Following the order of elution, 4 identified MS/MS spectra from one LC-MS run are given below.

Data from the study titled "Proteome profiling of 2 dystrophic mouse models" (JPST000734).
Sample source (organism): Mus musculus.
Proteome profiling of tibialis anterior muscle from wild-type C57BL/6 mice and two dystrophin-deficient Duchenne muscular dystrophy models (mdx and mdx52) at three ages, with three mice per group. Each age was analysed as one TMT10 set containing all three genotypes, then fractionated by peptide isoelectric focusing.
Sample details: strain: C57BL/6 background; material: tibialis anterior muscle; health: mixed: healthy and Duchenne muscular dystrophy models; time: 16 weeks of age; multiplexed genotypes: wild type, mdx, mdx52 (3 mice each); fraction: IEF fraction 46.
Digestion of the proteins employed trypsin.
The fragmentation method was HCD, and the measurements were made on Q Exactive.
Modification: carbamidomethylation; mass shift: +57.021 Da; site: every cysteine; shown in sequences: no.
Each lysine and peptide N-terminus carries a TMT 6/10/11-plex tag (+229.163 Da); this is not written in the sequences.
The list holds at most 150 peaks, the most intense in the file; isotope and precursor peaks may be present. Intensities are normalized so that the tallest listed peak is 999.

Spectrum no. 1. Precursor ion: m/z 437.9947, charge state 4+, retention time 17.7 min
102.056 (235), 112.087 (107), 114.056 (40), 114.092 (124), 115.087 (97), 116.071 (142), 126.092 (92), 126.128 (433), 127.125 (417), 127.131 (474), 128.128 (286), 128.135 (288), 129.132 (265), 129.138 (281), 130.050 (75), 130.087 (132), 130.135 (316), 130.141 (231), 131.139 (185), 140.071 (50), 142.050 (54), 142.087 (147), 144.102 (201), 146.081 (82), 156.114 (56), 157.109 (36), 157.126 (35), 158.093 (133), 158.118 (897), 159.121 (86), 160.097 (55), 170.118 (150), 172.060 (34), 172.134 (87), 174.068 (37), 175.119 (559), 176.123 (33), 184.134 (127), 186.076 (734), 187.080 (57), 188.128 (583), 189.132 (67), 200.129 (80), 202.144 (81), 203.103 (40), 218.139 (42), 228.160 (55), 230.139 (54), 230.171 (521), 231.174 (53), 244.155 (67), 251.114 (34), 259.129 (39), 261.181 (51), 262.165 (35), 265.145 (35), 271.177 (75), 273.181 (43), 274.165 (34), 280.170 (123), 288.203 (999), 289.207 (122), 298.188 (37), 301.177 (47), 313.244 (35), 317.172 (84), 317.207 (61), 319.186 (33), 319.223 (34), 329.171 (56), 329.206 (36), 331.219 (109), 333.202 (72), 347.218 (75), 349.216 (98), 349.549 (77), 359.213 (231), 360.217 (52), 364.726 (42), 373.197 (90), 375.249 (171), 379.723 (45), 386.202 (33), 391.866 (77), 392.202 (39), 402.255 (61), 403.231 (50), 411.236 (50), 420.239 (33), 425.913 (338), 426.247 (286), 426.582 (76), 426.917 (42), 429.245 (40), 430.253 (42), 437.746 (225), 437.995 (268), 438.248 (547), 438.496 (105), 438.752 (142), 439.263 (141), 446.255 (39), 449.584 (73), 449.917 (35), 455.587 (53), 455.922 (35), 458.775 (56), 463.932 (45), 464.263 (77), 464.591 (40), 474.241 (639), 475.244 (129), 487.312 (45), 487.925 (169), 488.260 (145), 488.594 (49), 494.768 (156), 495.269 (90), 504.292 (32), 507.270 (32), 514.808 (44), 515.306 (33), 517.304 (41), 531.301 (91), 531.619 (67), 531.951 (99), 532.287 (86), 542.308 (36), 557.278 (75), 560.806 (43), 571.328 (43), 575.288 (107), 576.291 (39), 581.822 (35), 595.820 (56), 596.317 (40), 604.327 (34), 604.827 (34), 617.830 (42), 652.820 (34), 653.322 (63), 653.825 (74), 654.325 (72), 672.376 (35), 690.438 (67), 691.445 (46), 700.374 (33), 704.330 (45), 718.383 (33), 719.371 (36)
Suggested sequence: EDTEKERDLR (0.99)
Calculated mass: 1747.9470 Da; Matched intensity: 55%; Source protein: Troponin I, fast skeletal muscle (Tnni2, P13412); Residues whose order the peaks leave open: none
Fragment ions: {"102.056": "imm. E", "112.087": "imm. R-NH3", "126.128": "reporter ion", "127.125": "reporter ion", "127.131": "reporter ion", "128.128": "reporter ion", "128.135": "reporter ion", "129.132": "reporter ion", "129.138": "reporter ion", "130.135": "reporter ion", "130.141": "reporter ion", "131.139": "reporter ion", "157.109": "y1-H2O", "158.093": "y1-NH3", "175.119": "y1", "176.123": "y1 isotope", "230.171": "tag ion", "231.174": "tag ion isotope", "271.177": "y2-NH3", "280.170": "y4++", "288.203": "y2", "289.207": "y2 isotope", "331.219": "a1", "349.216": "y6+++", "349.549": "y6+++ isotope", "359.213": "b1", "360.217": "b1 isotope", "386.202": "y3-NH3", "403.231": "y3", "425.913": "y8+++", "426.247": "y8+++ isotope", "426.582": "y8+++ 2nd isotope", "426.917": "y8+++ 3rd isotope", "437.995": "p++++", "438.248": "p++++ isotope", "438.496": "p++++ 2nd isotope", "449.584": "b7+++", "449.917": "b7+++ isotope", "474.241": "b2", "475.244": "b2 isotope", "487.925": "b8+++", "488.260": "b8+++ isotope", "488.594": "b8+++ 2nd isotope", "514.808": "y6-NH3++", "515.306": "y6-NH3++ isotope", "531.301": "b5++", "542.308": "y4-NH3", "557.278": "b3-H2O", "575.288": "b3", "576.291": "b3 isotope", "595.820": "b6++", "596.317": "b6++ isotope", "704.330": "b4"}

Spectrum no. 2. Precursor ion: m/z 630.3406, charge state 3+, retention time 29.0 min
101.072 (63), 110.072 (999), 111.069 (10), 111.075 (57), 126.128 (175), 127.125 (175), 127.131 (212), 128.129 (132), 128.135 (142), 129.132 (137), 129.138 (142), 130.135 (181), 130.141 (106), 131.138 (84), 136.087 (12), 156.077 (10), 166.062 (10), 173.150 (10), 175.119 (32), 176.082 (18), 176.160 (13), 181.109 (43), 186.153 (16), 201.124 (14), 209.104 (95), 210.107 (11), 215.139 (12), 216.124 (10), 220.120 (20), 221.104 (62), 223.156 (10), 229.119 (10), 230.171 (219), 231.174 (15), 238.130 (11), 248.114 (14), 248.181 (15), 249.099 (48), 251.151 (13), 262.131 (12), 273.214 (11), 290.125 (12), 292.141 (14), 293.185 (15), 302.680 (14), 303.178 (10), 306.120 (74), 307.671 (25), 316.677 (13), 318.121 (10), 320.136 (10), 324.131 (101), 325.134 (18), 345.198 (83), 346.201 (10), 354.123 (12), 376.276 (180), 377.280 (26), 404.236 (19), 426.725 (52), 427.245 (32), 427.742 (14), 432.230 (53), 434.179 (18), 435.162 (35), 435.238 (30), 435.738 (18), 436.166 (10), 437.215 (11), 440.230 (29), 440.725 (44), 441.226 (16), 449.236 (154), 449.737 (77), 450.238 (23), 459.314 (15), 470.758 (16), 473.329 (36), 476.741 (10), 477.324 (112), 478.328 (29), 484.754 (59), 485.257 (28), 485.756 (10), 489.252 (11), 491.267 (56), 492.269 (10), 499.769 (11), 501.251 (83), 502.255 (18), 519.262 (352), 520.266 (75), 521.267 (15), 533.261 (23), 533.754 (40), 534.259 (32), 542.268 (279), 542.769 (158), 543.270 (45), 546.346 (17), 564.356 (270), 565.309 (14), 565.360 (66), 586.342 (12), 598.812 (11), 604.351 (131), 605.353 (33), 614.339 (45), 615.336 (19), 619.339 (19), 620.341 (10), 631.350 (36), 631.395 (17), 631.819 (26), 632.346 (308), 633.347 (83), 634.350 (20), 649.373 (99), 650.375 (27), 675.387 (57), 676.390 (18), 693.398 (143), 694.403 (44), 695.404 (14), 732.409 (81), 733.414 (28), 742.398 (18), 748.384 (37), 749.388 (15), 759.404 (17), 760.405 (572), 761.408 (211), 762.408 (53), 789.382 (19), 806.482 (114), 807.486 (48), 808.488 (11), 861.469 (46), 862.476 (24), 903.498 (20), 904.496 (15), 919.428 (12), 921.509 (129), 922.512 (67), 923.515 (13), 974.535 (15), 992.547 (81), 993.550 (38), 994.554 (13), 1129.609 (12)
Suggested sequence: DSSIQHADLESTK (0.99)
Calculated mass: 1887.9944 Da; Matched intensity: 86%; Residues whose order the peaks leave open: none
Fragment ions: {"101.072": "imm. Q", "110.072": "imm. H", "111.075": "imm. H isotope", "126.128": "reporter ion", "127.125": "reporter ion", "127.131": "reporter ion", "128.129": "reporter ion", "128.135": "reporter ion", "129.132": "reporter ion", "129.138": "reporter ion", "130.135": "reporter ion", "130.141": "reporter ion", "131.138": "reporter ion", "181.109": "internal HA-CO", "201.124": "internal SI", "209.104": "internal HA", "210.107": "internal HA isotope", "229.119": "internal DL", "230.171": "tag ion", "231.174": "tag ion isotope", "324.131": "internal HAD", "325.134": "internal HAD isotope", "345.198": "b1", "346.201": "b1 isotope", "376.276": "y1", "377.280": "y1 isotope", "404.236": "a2", "432.230": "b2", "437.215": "internal HADL", "440.230": "b6-H2O++", "440.725": "b6-NH3++", "441.226": "b6-NH3++ isotope", "449.236": "b6++", "449.737": "b6++ isotope", "450.238": "b6++ 2nd isotope", "459.314": "y2-H2O", "477.324": "y2", "478.328": "y2 isotope", "484.754": "b7++", "485.257": "b7++ isotope", "485.756": "b7++ 2nd isotope", "491.267": "a3", "492.269": "a3 isotope", "501.251": "b3-H2O", "502.255": "b3-H2O isotope", "519.262": "b3", "520.266": "b3 isotope", "521.267": "b3 2nd isotope", "533.261": "b8-H2O++", "533.754": "b8-NH3++", "534.259": "b8-NH3++ isotope", "542.268": "b8++", "542.769": "b8++ isotope", "543.270": "b8++ 2nd isotope", "546.346": "y3-H2O", "564.356": "y3", "565.309": "y8++", "565.360": "y3 isotope", "598.812": "b9++", "604.351": "a4", "605.353": "a4 isotope", "614.339": "b4-H2O", "615.336": "b4-H2O isotope", "632.346": "b4", "633.347": "b4 isotope", "634.350": "b4 2nd isotope", "675.387": "y4-H2O", "676.390": "y4-H2O isotope", "693.398": "y4", "694.403": "y4 isotope", "695.404": "y4 2nd isotope", "732.409": "a5", "733.414": "a5 isotope", "742.398": "b5-H2O", "760.405": "b5", "761.408": "b5 isotope", "762.408": "b5 2nd isotope", "806.482": "y5", "807.486": "y5 isotope", "808.488": "y5 2nd isotope", "903.498": "y6-H2O", "904.496": "y6-H2O isotope", "921.509": "y6", "922.512": "y6 isotope", "923.515": "y6 2nd isotope", "974.535": "y7-H2O", "992.547": "y7", "993.550": "y7 isotope", "994.554": "y7 2nd isotope", "1129.609": "y8"}

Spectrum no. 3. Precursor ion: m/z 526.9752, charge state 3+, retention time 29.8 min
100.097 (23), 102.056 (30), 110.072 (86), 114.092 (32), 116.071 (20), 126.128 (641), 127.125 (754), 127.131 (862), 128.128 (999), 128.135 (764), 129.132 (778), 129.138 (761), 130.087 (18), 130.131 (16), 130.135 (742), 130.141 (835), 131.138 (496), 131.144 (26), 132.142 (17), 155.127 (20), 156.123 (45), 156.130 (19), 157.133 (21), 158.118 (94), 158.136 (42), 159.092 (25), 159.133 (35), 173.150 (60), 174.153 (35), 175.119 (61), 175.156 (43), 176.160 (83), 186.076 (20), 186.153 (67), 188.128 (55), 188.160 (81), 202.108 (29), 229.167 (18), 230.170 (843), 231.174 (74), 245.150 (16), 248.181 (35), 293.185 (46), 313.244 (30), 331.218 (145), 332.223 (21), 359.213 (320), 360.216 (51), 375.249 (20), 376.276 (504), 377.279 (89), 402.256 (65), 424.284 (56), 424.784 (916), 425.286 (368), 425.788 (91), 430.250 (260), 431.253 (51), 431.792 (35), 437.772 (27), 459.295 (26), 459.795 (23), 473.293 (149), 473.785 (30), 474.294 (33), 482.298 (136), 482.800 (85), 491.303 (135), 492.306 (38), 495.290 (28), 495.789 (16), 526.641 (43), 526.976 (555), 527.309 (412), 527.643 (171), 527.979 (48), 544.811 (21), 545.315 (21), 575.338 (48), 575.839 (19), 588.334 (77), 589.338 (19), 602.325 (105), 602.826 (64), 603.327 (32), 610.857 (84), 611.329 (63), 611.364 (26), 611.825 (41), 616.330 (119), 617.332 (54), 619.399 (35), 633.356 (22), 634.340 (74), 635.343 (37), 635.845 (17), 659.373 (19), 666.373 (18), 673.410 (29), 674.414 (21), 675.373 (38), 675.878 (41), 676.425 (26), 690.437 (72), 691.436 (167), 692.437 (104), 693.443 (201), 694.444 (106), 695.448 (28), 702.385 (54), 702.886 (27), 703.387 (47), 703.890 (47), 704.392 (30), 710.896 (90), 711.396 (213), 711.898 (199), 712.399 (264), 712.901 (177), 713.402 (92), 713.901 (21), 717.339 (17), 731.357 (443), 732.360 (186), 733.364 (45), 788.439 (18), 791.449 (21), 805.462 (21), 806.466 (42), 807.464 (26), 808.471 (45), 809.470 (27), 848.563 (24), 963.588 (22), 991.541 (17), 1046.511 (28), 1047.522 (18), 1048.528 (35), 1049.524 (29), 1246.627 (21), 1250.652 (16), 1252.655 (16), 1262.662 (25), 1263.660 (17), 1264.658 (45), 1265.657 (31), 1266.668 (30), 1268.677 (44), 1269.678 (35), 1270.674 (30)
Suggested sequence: EAWDKDK (0.99)
Calculated mass: 1577.9022 Da; Matched intensity: 77%; Source protein: Nebulin (Neb, A0A571BF58); Residues whose order the peaks leave open: none
Fragment ions: {"102.056": "imm. E", "126.128": "reporter ion", "127.125": "reporter ion", "127.131": "reporter ion", "128.128": "reporter ion", "128.135": "reporter ion", "129.132": "reporter ion", "129.138": "reporter ion", "130.131": "reporter ion", "130.135": "reporter ion", "130.141": "reporter ion", "131.138": "reporter ion", "131.144": "reporter ion", "132.142": "reporter ion isotope", "159.092": "imm. W", "230.170": "tag ion", "231.174": "tag ion isotope", "331.218": "a1", "332.223": "a1 isotope", "359.213": "b1", "360.216": "b1 isotope", "376.276": "y1", "377.279": "y1 isotope", "402.256": "a2", "424.784": "y3++", "425.286": "y3++ isotope", "425.788": "y3++ 2nd isotope", "430.250": "b2", "431.253": "b2 isotope", "473.293": "y2-H2O", "473.785": "y4-NH3++", "474.294": "y2-H2O isotope", "482.298": "y4++", "482.800": "y4++ isotope", "491.303": "y2", "492.306": "y2 isotope", "526.976": "p+++", "527.309": "p+++ isotope", "527.643": "p+++ 2nd isotope", "527.979": "p+++ 3rd isotope", "544.811": "b5++", "545.315": "b5++ isotope", "575.338": "y5++", "575.839": "y5++ isotope", "588.334": "a3", "589.338": "a3 isotope", "602.325": "b6++", "602.826": "b6++ isotope", "603.327": "b6++ 2nd isotope", "610.857": "y6++", "611.364": "y6++ isotope", "616.330": "b3", "617.332": "b3 isotope", "659.373": "internal WDK", "731.357": "b4", "732.360": "b4 isotope", "733.364": "b4 2nd isotope", "848.563": "y3", "963.588": "y4"}

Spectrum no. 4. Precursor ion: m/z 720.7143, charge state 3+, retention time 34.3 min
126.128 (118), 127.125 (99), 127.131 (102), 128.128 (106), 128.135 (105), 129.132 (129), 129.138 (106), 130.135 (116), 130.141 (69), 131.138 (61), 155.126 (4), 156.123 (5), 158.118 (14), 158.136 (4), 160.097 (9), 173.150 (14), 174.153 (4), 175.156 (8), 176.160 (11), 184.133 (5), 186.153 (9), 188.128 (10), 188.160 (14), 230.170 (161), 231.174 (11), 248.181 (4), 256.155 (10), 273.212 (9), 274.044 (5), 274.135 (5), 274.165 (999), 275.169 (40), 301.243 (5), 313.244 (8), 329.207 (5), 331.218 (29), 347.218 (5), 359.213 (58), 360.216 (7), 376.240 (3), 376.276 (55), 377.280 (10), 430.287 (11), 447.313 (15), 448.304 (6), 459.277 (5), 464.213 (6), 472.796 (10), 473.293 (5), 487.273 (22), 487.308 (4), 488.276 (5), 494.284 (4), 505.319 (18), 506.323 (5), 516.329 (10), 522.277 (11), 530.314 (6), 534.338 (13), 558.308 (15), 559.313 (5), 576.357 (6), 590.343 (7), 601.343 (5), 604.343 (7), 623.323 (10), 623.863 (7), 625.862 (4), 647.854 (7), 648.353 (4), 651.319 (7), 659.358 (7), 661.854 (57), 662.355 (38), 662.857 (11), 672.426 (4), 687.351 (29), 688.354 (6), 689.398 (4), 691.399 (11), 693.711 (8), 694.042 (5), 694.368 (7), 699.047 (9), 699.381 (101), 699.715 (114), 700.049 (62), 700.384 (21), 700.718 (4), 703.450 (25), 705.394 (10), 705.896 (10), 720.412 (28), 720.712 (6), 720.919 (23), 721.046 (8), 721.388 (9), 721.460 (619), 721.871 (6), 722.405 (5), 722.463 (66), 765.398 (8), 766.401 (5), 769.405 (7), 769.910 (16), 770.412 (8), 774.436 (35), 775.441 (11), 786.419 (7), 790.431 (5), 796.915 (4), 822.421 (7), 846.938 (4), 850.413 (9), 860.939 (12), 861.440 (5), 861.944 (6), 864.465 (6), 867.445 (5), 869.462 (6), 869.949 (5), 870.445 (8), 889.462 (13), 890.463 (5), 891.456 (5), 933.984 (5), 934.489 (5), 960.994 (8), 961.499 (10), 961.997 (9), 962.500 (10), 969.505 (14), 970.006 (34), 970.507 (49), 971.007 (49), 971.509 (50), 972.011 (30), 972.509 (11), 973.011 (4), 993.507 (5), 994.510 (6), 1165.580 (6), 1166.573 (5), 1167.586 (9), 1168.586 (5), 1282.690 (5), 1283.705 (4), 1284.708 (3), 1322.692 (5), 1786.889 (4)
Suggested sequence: EQAEYKDM[+15.9949]WEK (0.99)
Calculated mass: 2159.1177 Da; Matched intensity: 43%; Source protein: Protein phosphatase 1 regulatory subunit 3A (Ppp1r3a, Q99MR9); Residues whose order the peaks leave open: none
Fragment ions: {"126.128": "reporter ion", "127.125": "reporter ion", "127.131": "reporter ion", "128.128": "reporter ion", "128.135": "reporter ion", "129.132": "reporter ion", "129.138": "reporter ion", "130.135": "reporter ion", "130.141": "reporter ion", "131.138": "reporter ion", "230.170": "tag ion", "231.174": "tag ion isotope", "331.218": "a1", "359.213": "b1", "360.216": "b1 isotope", "376.276": "y1", "377.280": "y1 isotope", "459.277": "a2", "487.273": "b2", "487.308": "y2-H2O", "488.276": "b2 isotope", "505.319": "y2", "506.323": "y2 isotope", "530.314": "a3", "558.308": "b3", "559.313": "b3 isotope", "604.343": "b6++", "659.358": "a4", "661.854": "b7++", "662.355": "b7++ isotope", "662.857": "b7++ 2nd isotope", "687.351": "b4", "688.354": "b4 isotope", "691.399": "y3", "699.381": "p-CH4SO+++", "699.715": "p-CH4SO+++ isotope", "700.049": "p-CH4SO+++ 2nd isotope", "700.384": "p-CH4SO+++ 3rd isotope", "720.712": "p+++", "721.046": "p+++ isotope", "774.436": "y4-CH4SO", "775.441": "y4-CH4SO isotope", "822.421": "a5", "850.413": "b5", "889.462": "y5-CH4SO", "890.463": "y5-CH4SO isotope", "1322.692": "b7"}
Likely interfering peptide: EYTAAVEAK/2 at m/z 720.41, with y2 447.313, b2 522.277, y3 576.357, b3 623.323, b5 765.398, b6 864.465, b7 993.507